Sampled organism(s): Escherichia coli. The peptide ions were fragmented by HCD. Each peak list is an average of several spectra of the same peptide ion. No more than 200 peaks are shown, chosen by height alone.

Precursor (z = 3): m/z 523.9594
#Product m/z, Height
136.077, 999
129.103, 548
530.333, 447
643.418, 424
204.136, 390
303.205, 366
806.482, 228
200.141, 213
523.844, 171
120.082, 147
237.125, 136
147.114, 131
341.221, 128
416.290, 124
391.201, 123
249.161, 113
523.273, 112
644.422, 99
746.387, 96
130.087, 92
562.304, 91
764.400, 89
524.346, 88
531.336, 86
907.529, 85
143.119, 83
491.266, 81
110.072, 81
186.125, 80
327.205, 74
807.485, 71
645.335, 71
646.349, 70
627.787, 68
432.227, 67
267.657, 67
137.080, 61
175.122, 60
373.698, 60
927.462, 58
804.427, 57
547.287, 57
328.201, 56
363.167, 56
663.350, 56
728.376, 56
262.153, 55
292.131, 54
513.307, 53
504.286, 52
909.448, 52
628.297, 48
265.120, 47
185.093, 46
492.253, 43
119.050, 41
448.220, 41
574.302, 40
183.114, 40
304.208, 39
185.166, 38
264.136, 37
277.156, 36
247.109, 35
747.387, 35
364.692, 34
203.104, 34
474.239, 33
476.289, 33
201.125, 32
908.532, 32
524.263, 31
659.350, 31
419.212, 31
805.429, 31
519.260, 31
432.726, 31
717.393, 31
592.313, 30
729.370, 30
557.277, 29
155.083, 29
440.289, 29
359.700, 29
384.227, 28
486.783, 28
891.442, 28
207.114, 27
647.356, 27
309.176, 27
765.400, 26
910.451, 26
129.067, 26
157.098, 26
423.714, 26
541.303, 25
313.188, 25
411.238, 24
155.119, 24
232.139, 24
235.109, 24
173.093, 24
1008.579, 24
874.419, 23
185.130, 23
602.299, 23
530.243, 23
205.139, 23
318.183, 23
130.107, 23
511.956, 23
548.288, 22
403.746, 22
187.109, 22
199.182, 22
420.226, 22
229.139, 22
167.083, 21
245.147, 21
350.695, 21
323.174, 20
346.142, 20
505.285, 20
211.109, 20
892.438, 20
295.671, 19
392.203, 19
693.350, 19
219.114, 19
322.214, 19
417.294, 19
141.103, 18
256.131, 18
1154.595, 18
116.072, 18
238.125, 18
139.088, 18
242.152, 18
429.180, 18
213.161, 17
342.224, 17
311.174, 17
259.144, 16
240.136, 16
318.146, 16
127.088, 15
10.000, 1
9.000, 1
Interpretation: AKQYATTYINIVGK, 0.99
Modifications: none; Intensity explained: 72%; Bond coverage: 12 of 13; Source protein: Nus factor SuhB (suhB, P0ADG4); Order taken from the database: A1-K2
Fragment ions: y1 at 147.11, y2 at 204.14, y3 at 303.21, y4 at 416.29, y5 at 530.33, y6 at 643.42, y6++ at 322.21, y7 at 806.48, y7++ at 403.75, y8 at 907.53, y9 at 1008.58, b2 at 200.14, b3 at 328.20, b4 at 491.27, b5 at 562.30, b6 at 663.35, b7 at 764.40, b8 at 927.46, b10 at 1154.60, y1-H2O at 129.10, y1-NH3 at 130.09, y2-H2O at 186.13, y2-NH3 at 187.11, y5-NH3 at 513.31, b2-NH3 at 183.11, b3-NH3 at 311.17, b4-NH3 at 474.24, b6-H2O at 645.34, b6-H2O++ at 323.17, b7-H2O at 746.39, b7-H2O++ at 373.70, b8-H2O at 909.45, int AT-H2O at 155.08, int VG at 157.10, int AT at 173.09, int TT-H2O at 185.09, int IV-CO at 185.17, int TT at 203.10, int YA-CO at 207.11, int IV at 213.16, int YA at 235.11, int TY-CO at 237.13, int TY-H2O at 247.11, int YI-CO at 249.16, int QY-CO at 264.14, int TY at 265.12, int YI at 277.16, int QY at 292.13, int NIV at 327.21, int INI at 341.22, int QYA at 363.17, int NIVG at 384.23, int YIN at 391.20, int KQY at 420.23, int INIV at 440.29, int TYIN at 492.25, int YINI at 504.29, immonium Y at 136.08, y1-H2O isotope at 130.11, immonium Y isotope at 137.08, y2 isotope at 205.14, int TY-CO isotope at 238.13, y3 isotope at 304.21, int INI isotope at 342.22, int YIN isotope at 392.20, y4 isotope at 417.29, int YINI isotope at 505.29, y5 isotope at 531.34, y6 isotope at 644.42, b7-H2O isotope at 747.39, b7 isotope at 765.40, y7 isotope at 807.49, y8 isotope at 908.53, b8-H2O isotope at 910.45